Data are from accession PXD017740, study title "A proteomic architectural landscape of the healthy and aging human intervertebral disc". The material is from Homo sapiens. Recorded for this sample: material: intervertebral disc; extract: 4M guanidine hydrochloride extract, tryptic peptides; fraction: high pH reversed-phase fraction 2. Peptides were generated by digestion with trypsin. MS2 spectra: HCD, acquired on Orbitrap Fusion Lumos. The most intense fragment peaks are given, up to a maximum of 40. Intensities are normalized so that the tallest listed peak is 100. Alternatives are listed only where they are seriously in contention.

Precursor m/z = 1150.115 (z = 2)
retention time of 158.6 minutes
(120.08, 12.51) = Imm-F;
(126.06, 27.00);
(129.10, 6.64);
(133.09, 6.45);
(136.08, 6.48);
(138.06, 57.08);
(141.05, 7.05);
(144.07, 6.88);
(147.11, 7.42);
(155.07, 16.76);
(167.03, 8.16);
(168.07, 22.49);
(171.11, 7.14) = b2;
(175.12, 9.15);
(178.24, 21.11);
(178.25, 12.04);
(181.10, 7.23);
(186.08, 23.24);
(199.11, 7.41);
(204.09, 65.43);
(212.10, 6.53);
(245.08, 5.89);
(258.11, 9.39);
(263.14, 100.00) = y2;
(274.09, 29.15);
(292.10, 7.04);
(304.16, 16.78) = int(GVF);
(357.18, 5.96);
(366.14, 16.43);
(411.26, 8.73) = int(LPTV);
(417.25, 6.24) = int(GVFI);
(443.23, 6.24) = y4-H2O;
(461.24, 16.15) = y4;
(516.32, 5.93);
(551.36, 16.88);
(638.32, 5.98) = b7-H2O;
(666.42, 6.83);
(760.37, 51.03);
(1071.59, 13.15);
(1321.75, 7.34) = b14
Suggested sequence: GIGDEALPTVLVGVFIEQPTPF [tentative]